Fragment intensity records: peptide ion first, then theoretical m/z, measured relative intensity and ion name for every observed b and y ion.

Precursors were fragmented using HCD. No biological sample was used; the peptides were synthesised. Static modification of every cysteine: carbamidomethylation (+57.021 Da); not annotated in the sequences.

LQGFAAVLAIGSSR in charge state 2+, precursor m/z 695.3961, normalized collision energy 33
1148.642  100% = y12
1091.621  15% = y11
944.552  53% = y10
873.515  42% = y9
802.478  33% = y8
703.410  42% = y7
687.382  2% = b7
638.854  1% = y13^2
590.326  28% = y6
588.314  2% = b6
519.289  13% = y5
517.277  1% = b5
446.240  4% = b4
406.204  20% = y4
349.183  3% = y3
299.171  23% = b3
262.151  1% = y2
242.150  37% = b2
175.119  13% = y1

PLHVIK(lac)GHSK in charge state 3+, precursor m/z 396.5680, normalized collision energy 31
977.553  1% = y8
840.494  21% = y7
817.493  2% = b7
741.425  42% = y6
628.341  99% = y5
560.355  16% = b5
545.822  30% = y9^2
521.296  4% = b9^2
489.280  100% = y8^2
477.780  5% = b8^2
447.271  54% = b4
428.225  46% = y4
420.751  19% = y7^2
380.739  5% = b6^2
371.204  23% = y3
348.203  85% = b3
314.674  10% = y5^2
280.681  4% = b5^2
234.145  53% = y2
224.139  9% = b4^2
214.616  5% = y4^2
211.144  18% = b2
174.605  3% = b3^2
147.113  87% = y1

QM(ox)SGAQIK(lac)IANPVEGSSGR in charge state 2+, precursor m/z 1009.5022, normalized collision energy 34
1742.903  15% = y17
1655.871  4% = y16
1527.812  9% = y14
1399.754  26% = y13
1286.670  62% = y12
1086.554  50% = y11
973.470  75% = y10
945.473  100% = y18^2
902.433  30% = y9
788.390  53% = y8
592.269  12% = y6
491.192  10% = b5
463.226  28% = y5
363.133  4% = b3
276.101  8% = b2
232.140  3% = y2
175.119  16% = y1

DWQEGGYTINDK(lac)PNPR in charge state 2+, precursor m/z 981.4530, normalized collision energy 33
1532.734  47% = y13
1403.691  85% = y12
1346.670  34% = y11
1289.648  32% = y10
1126.585  84% = y9
1025.537  42% = y8
912.453  86% = y7
836.321  4% = b7
798.410  19% = y6
683.383  100% = y5
673.258  7% = b6
616.236  3% = b5
559.215  6% = b4
483.267  98% = y4
430.172  23% = b3
386.215  5% = y3
302.114  52% = b2
272.172  30% = y2
175.119  17% = y1

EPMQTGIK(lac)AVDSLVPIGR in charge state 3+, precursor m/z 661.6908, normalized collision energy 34
1329.635  2% = b12
1127.577  4% = b10
1028.508  17% = b9
1026.594  11% = y10
957.471  12% = b8
955.557  13% = y9
856.489  54% = y8
757.355  16% = b7
741.462  35% = y7
665.321  1% = b12^2
654.430  17% = y6
644.271  4% = b6
587.249  3% = b5
541.346  50% = y5
514.758  6% = b9^2
486.202  2% = b4
479.239  12% = b8^2
442.277  100% = y4
371.235  8% = y7^2
358.143  1% = b3
345.224  5% = y3
271.176  1% = y5^2
232.140  5% = y2
227.103  4% = b2
221.642  10% = y4^2
175.119  12% = y1

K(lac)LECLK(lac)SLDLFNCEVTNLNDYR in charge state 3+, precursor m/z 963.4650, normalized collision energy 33
1123.538  40% = y9
994.495  49% = y8
895.427  100% = y7
794.379  37% = y6
680.336  22% = y5
567.252  27% = y4
458.744  2% = b6^2
453.209  11% = y3
443.250  16% = b3
338.182  78% = y2
314.207  22% = b2
175.119  31% = y1

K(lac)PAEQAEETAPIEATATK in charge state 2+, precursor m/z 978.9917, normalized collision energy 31
1659.807  17% = y16
1638.786  2% = b15
1588.770  11% = y15
1466.701  9% = b13
1459.728  17% = y14
1337.658  9% = b12
1331.669  51% = y13
1260.632  35% = y12
1224.574  1% = b11
1131.589  38% = y11
1127.521  18% = b10
1056.484  14% = b9
1002.547  39% = y10
955.437  10% = b8
905.939  2% = b17^2
901.499  24% = y9
878.934  38% = y17^2
830.462  96% = y8
830.407  8% = y16^2
826.394  31% = b7
769.373  3% = b14^2
733.854  2% = b13^2
697.352  21% = b6
669.333  24% = b12^2
666.338  5% = y13^2
626.314  55% = b5
620.325  34% = y6
612.791  6% = b11^2
564.264  4% = b10^2
528.746  2% = b9^2
498.256  52% = b4
491.282  37% = y5
420.245  44% = y4
369.213  100% = b3
319.198  26% = y3
298.176  35% = b2
248.160  33% = y2
147.113  24% = y1

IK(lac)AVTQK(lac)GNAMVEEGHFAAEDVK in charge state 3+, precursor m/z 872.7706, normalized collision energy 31
1903.885  2% = y17
1703.769  8% = y16
1646.748  3% = y15
1532.705  6% = y14
1461.668  9% = y13
1330.627  16% = y12
1286.677  1% = b11
1252.110  2% = y22^2
1231.559  25% = y11
1155.637  3% = b10
1152.052  11% = y21^2
1116.534  7% = y20^2
1102.516  11% = y10
1084.600  1% = b9
1067.000  19% = y19^2
1016.476  5% = y18^2
973.474  16% = y9
970.557  1% = b8
952.446  14% = y17^2
916.452  7% = y8
913.535  4% = b7
852.388  11% = y16^2
850.930  1% = b15^2
823.878  3% = y15^2
779.393  19% = y7
766.856  5% = y14^2
731.338  5% = y13^2
713.419  4% = b6
665.817  5% = y12^2
632.325  18% = y6
616.283  3% = y11^2
585.361  4% = b5
578.322  18% = b10^2
561.288  12% = y5
551.762  3% = y10^2
542.803  2% = b9^2
490.251  7% = y4
487.241  6% = y9^2
485.782  1% = b8^2
484.313  19% = b4
458.730  1% = y8^2
457.271  3% = b7^2
390.200  1% = y7^2
385.245  100% = b3
361.208  10% = y3
314.207  100% = b2
246.181  47% = y2
147.113  21% = y1

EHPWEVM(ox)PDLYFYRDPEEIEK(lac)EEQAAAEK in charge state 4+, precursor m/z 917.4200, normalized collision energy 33
1672.791  10% = y14
1371.643  21% = y22^2
1317.653  14% = y11
1296.573  41% = b20^2
1265.603  19% = y20^2
1250.551  22% = b10
1209.061  22% = y19^2
1204.569  42% = y10
1175.510  28% = b18^2
1137.467  27% = b9
1127.529  30% = y18^2
1075.527  57% = y9
1053.995  16% = y17^2
997.941  8% = b15^2
972.463  6% = y16^2
940.427  8% = b14^2
925.387  68% = b7
875.411  100% = y8
778.352  73% = b6
746.368  90% = y7
679.283  53% = b5
617.325  39% = y6
550.241  6% = b4
538.267  17% = y9^2
489.267  57% = y5
463.197  13% = b7^2
418.230  66% = y4
364.162  10% = b3
347.193  77% = y3
276.155  33% = y2
267.109  77% = b2
147.113  35% = y1